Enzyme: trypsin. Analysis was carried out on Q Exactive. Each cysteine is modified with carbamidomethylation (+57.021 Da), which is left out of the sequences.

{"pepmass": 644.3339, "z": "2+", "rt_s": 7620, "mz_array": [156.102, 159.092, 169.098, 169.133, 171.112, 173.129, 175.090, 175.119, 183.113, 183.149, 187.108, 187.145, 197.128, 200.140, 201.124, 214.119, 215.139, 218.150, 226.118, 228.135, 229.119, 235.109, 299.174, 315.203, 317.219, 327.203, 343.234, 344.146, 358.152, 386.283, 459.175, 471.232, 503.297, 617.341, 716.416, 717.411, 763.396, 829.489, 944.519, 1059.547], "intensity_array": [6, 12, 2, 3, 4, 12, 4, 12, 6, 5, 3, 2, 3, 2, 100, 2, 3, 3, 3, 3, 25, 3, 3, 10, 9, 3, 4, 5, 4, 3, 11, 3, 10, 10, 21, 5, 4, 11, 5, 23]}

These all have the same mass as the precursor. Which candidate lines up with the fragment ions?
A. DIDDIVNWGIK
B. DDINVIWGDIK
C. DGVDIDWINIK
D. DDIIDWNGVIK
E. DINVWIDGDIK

Select A (DIDDIVNWGIK).

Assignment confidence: confident
Interpreted peaks:
y3 317.219
y4 503.297
y5 617.341
y6 716.416
y7 829.489
y8 944.519
y9 1059.547
b2 229.119
b3 344.146
b4 459.175
a2 201.124
int GI 171.112
int VN 214.119
int IVN 327.203
int NWG 358.152
int NWGI 471.232
immonium W 159.092